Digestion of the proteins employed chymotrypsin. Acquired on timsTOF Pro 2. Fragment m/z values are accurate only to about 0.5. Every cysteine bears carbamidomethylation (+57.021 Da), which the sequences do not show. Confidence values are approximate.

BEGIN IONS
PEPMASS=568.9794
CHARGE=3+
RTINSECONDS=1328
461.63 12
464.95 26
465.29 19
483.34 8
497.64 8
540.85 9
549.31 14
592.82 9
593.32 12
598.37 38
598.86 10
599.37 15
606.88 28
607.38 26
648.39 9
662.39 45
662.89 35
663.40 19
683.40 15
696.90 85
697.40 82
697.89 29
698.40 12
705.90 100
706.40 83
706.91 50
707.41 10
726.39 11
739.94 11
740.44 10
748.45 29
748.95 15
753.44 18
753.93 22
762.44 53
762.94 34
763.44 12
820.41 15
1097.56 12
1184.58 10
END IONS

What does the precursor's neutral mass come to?
First m/z − 1.00728, then × 3: 1703.916 Da.

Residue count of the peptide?
15 residues in total.

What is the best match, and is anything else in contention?
LIKGGRIINDDQSLY, secure, 99%

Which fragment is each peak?
483.34 b9^2+; 540.85 b10^2+; 598.37 b11^2+; 607.38 b6-H2O or y5-H2O; 662.39 b12^2+; 696.90 b13-H2O^2+; 705.90 b13^2+; 739.94 y13^2+; 740.44 y6; 753.44 b14-H2O^2+; 762.44 b14^2+

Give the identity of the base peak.
Ion b13^2+ is the peak at m/z 705.90: the first 13 residues (LIKGGRIINDDQS), charge 2+.